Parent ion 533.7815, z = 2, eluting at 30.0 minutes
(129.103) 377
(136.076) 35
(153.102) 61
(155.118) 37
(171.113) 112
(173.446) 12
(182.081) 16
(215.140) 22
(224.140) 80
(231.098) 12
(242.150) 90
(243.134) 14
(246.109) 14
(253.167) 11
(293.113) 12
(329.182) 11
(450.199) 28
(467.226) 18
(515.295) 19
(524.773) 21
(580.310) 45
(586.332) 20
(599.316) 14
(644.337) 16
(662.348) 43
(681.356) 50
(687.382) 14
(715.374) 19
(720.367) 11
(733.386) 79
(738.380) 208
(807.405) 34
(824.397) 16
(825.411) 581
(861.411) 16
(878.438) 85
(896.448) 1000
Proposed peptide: (ac)-KASGTLREY
Confidence: 0.98
Formula: C46H75N13O16
Theoretical neutral mass: 1065.5455 Da
Error: +2.8 ppm
Species: Homo sapiens
Observed mass: 1065.548 Da
Residues whose order the peaks leave open: R7-E8
Labelled peaks:
182.08: y1
467.23: y3
580.31: y4
681.36: y5
738.38: y6
825.41: y7
896.45: y8
171.11: b1
242.15: b2
329.18: b3
293.11: y2-H2O
450.20: y3-NH3
720.37: y6-H2O
807.41: y7-H2O
878.44: y8-H2O
224.14: b2-H2O
524.77: parent-H2O²⁺
215.14: int. TL
246.11: int. SGT
136.08: imm(Y)

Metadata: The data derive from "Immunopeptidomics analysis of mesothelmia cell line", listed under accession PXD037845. Species: Homo sapiens. No protease was added before measurement. Which instrument? Orbitrap Fusion.